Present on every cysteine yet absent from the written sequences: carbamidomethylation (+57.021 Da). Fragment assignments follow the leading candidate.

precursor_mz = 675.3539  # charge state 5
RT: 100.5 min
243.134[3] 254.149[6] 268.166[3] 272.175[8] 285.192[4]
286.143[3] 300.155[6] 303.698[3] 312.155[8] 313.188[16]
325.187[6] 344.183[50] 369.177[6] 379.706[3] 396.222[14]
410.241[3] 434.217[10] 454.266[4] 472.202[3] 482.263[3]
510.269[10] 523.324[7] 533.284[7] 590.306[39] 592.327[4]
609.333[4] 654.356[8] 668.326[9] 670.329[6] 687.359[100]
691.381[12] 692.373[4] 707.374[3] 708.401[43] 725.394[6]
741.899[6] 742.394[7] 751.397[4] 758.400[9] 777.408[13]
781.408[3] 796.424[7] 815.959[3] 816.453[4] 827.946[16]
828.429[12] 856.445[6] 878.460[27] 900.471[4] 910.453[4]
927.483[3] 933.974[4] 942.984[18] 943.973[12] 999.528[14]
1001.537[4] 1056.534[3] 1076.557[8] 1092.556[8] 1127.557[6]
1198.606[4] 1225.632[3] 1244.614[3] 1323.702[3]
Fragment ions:
434.217 y3+
533.284 y4+
590.306 y5+
687.359 y6+
344.183 y6++
758.400 y7+
379.706 y7++
900.471 y9+
1225.632 y12+
691.381 y13++
741.899 y14++
777.408 y15++
827.946 y16++
878.460 y17++
942.984 y18++
999.528 y19++
1092.556 y21++
313.188 b3+
410.241 b4+
523.324 b5+
708.401 b7+
1076.557 b11+
670.329 y6-NH3+
933.974 y18-H2O++
1001.537 b10-H2O+
285.192 a3+
243.134 internal-EI
254.149 internal-PGV
268.166 internal-PLG
300.155 internal-LGE
312.155 internal-PVD
325.187 internal-NPL
369.177 internal-PVDG
396.222 internal-PLGQ
482.263 internal-PVDGL
742.394 y14++ M+1
Peptide: VVNPLGQPVDGLGEIETTATRPVEAAAPGVMQR (good)
Mods: none | Molecular formula: C145H242N42O48S | Bonds covered: 20 of 32 | Protein: ATP synthase subunit alpha (atpA, P95787) | Taxon: Streptococcus mutans | Precursor neutral mass: 3371.733 Da

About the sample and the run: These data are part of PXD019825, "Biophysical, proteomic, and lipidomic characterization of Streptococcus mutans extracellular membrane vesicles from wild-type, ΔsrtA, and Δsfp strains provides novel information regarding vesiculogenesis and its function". Source species: Streptococcus mutans serotype C. The sample: material: cytoplasmic membrane; medium: Terleckyj defined medium; genotype: srtA deletion. Proteins were cut into peptides with trypsin. Instrument for these spectra: Q Exactive HF.